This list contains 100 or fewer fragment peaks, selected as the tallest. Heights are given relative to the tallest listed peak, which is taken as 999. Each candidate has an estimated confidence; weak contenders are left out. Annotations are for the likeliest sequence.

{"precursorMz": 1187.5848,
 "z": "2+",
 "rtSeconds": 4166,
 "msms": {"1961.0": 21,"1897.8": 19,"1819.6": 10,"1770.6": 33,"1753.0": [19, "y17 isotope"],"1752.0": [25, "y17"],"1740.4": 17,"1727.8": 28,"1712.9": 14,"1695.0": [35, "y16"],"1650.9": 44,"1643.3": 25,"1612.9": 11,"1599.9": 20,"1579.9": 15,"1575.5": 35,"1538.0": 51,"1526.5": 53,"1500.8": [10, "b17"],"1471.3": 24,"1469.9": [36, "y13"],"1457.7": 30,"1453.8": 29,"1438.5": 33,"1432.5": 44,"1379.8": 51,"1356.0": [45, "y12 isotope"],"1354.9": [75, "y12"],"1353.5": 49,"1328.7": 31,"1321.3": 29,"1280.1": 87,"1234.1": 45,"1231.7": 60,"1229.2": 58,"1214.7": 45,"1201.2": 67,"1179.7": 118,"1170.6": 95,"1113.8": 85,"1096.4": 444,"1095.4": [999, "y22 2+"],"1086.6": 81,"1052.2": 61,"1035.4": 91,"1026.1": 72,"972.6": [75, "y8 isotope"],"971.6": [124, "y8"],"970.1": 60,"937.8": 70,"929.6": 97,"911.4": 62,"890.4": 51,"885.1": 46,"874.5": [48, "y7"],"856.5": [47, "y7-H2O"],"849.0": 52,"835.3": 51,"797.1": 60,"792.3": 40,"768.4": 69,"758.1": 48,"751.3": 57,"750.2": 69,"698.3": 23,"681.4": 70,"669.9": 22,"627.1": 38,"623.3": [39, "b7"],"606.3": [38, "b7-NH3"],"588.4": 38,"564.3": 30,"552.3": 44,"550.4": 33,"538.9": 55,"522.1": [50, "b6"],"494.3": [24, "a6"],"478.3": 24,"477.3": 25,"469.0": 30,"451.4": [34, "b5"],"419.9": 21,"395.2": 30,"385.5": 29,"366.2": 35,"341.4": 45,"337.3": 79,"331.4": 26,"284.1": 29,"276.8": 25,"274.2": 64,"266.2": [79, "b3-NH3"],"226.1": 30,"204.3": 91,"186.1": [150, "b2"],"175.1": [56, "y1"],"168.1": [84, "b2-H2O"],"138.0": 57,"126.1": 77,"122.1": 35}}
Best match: GQPPAATGPGADGQPTPPWITMAR (90%)
Share of listed intensity explained: 34%
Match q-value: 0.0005
Protein: Capping protein inhibiting regulator of actin like (Cracdl, E9Q3M9)
Residues: 1021-1044
Protein's organism: Mus musculus
Measured neutral mass: 2373.155 Da

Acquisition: Organism(s): Mus musculus. Conditions of this sample: strain: Swiss; material: brain synaptic membrane fraction; time: postnatal day 15; extract: immunoprecipitation, on-bead tryptic digest. Peptides were produced with trypsin as the protease. Precursors were fragmented using HCD; instrument: Orbitrap Fusion Lumos. Fragment tolerance: 0.5 m/z.